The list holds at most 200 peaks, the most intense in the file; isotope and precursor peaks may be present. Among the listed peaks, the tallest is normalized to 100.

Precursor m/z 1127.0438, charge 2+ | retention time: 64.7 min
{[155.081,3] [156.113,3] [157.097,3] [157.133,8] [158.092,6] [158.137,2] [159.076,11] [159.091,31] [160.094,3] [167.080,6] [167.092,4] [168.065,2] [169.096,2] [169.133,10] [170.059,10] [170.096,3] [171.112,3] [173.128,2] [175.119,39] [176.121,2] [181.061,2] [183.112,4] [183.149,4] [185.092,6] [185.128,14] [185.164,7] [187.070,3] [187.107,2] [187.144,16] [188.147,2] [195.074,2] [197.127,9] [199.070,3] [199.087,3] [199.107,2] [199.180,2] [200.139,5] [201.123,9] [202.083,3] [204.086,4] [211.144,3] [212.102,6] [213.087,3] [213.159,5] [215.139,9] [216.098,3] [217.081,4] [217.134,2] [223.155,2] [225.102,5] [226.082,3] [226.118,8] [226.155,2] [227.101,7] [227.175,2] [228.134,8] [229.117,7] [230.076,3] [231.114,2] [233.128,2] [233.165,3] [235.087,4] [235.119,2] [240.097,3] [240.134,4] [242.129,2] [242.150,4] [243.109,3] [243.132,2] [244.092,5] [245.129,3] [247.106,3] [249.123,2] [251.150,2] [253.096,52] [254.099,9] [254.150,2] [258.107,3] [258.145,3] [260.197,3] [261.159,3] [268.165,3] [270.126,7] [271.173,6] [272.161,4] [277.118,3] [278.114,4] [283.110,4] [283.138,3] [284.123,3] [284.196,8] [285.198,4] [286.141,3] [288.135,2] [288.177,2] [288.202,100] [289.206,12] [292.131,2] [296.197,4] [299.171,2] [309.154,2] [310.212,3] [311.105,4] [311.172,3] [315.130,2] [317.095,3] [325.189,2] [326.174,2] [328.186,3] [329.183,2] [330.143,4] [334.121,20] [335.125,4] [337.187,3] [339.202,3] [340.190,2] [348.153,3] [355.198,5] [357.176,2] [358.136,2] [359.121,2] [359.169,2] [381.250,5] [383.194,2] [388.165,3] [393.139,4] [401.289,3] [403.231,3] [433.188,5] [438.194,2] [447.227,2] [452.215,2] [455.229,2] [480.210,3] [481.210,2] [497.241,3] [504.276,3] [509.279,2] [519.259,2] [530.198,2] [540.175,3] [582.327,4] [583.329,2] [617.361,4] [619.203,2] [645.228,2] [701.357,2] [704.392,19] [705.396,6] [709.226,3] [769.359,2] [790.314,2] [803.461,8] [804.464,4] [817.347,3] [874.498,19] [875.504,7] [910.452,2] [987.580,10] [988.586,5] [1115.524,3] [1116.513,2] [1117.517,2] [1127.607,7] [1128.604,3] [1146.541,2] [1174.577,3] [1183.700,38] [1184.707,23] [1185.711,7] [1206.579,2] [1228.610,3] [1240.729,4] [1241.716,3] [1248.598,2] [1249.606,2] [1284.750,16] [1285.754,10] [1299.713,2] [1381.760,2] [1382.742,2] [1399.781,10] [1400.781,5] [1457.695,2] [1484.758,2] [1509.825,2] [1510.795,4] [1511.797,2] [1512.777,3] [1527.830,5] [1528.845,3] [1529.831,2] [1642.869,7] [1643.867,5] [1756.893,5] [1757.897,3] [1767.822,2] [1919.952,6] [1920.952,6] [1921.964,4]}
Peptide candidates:
1. WM[Oxidation]YNDQDTPVIAVSLTDIR [90%]
2. W[Oxidation]MYNDQDTPVIAVSLTDIR [10%]
Mods: oxidation on M2; Monoisotopic mass: 2252.0783 Da; Precursor error: -2.3 ppm; Share of listed intensity explained: 62%; Cleavages seen: 16 of 18; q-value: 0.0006; Observed mass: 2252.073 Da; Residues whose order the peaks leave open: W1-M2, P9-V10
Interpreted peaks (first sequence): IA-CO internal 157.133; y1-NH3 158.092; IA-CO internal iso1 158.137; imm W 159.091; imm W iso1 160.094; VS-H2O internal 169.096; PV-CO internal 169.133; AV internal 171.112; SL-CO internal 173.128; y1 175.119; y1 iso1 176.121; SL-H2O internal 183.112; IA internal 185.128; VI-CO internal 185.164; VS internal 187.107; LT-CO internal 187.144; LT-CO internal iso1 188.147; PV internal 197.127; DT-H2O internal 199.070; TP internal 199.107; SL internal 201.123; ND-CO internal 202.083; VI internal 213.159; LT internal 215.139; DQ-CO internal 216.098; DT internal 217.081; DI internal 229.117; ND internal 230.076; AVS-H2O internal 240.134; DQ internal 244.092; AVS internal 258.145; y2-NH3 271.173; YN internal 278.114; M[Oxidation]Y-CO internal 283.110; VIA internal 284.196; y2 288.202; y2 iso1 289.206; PVI internal 310.212; M[Oxidation]Y internal 311.105; b2 334.121; b2 iso1 335.125; NDQ internal 358.136; DQD internal 359.121; PVIA internal 381.250; YND internal 393.139; y3 403.231; b3-CH4SO 433.188; y4 504.276; M[Oxidation]YND internal 540.175; y5 617.361; y6 704.392; y6 iso1 705.396; b5-NH3 709.226; b6-CH4SO 790.314; y7 803.461; y7 iso1 804.464; y8 874.498; y8 iso1 875.504; y9 987.580; y9 iso1 988.586; y11 1183.700; y11 iso1 1184.707; y11 iso2 1185.711; y12 1284.750; y12 iso1 1285.754; y13-H2O 1381.760; y13-NH3 1382.742; y13 1399.781; y13 iso1 1400.781; y14-H2O 1509.825; y14-NH3 1510.795; y14-NH3 iso1 1511.797; y14 1527.830; y14 iso1 1528.845; y15 1642.869; y15 iso1 1643.867; y16 1756.893; y16 iso1 1757.897; y17 1919.952; y17 iso1 1920.952; y17 iso2 1921.964

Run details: Enzyme: trypsin. Which fragmentation method? HCD.